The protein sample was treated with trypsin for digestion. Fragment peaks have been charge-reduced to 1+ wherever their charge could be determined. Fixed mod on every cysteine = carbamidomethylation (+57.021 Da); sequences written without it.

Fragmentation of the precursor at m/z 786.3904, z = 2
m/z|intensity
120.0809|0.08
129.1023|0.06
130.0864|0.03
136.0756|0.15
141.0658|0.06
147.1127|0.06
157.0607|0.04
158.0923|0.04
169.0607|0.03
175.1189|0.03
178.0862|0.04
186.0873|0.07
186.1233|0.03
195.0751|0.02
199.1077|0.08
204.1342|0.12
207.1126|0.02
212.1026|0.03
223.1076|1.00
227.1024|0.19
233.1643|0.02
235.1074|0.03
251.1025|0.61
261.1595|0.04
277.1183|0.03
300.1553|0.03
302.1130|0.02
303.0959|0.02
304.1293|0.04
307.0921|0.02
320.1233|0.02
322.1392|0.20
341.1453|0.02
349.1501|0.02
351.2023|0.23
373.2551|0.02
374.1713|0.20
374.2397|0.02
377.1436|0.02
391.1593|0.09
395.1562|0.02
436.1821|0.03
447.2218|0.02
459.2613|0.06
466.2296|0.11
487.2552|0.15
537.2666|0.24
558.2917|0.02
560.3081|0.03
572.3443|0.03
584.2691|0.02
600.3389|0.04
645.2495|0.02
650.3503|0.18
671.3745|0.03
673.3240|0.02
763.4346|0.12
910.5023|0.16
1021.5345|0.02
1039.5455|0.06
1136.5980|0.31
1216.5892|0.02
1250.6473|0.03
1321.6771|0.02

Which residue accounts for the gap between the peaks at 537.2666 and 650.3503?
Observed 113.0837, residue mass 113.0841, matched to leucine or isoleucine (L/I).

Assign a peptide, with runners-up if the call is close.
SYANPEFLIADFGK - confident

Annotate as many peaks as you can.
| m/z | ion |
|---|---|
| 120.0809 | imm F |
| 129.1023 | y1-H2O |
| 130.0864 | y1-NH3 |
| 136.0756 | imm Y |
| 147.1127 | y1 |
| 158.0923 | internal-AN-CO |
| 186.0873 | internal-AN |
| 186.1233 | y2-H2O |
| 199.1077 | internal-PE-CO |
| 204.1342 | y2 |
| 207.1126 | internal-YA-CO |
| 212.1026 | internal-NP |
| 223.1076 | a2 |
| 227.1024 | internal-PE |
| 233.1643 | internal-FL-CO |
| 235.1074 | internal-YA |
| 251.1025 | b2 |
| 261.1595 | internal-FL |
| 277.1183 | internal-EF |
| 300.1553 | internal-IAD |
| 304.1293 | b3-H2O |
| 320.1233 | internal-DFG |
| 322.1392 | b3 |
| 341.1453 | internal-NPE |
| 349.1501 | internal-YAN |
| 351.2023 | y3 |
| 374.1713 | internal-PEF |
| 391.1593 | internal-ADFG |
| 436.1821 | b4 |
| 447.2218 | internal-IADF |
| 466.2296 | y4 |
| 487.2552 | internal-PEFL |
| 537.2666 | y5 |
| 600.3389 | internal-PEFLI |
| 645.2495 | b6-NH3 |
| 650.3503 | y6 |
| 671.3745 | internal-PEFLIA |
| 763.4346 | y7 |
| 910.5023 | y8 |
| 1021.5345 | y9-H2O |
| 1039.5455 | y9 |
| 1136.5980 | y10 |
| 1250.6473 | y11 |
| 1321.6771 | y12 |

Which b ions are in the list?
b2, b3 and b4.

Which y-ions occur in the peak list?
y1, y2, y3, y4, y5, y6, y7, y8, y9, y10, y11 and y12.

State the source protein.
E1 ubiquitin-activating enzyme (LOC118269427, A0A2H1X2R9, Spodoptera frugiperda), residues 302 to 315.

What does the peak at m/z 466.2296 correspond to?
The ion y4 gives the peak at m/z 466.2296; it corresponds to the last 4 residues (DFGK), charge 1+.